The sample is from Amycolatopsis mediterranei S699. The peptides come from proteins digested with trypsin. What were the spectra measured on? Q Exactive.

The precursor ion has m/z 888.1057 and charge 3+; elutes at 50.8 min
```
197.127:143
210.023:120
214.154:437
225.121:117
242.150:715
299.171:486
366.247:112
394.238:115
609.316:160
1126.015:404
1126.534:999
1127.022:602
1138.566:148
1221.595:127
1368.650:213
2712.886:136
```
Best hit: QLGLPEDGFSHISTGGGASLEYLEGK
Confidence in the match: 0.60
Competing matches: other, 0.40
What each peak is: 609.316 y5, 1368.650 y14, 1126.015 y22++, 242.150 b2, 299.171 b3, 225.121 b2-NH3, 394.238 b4-H2O, 214.154 a2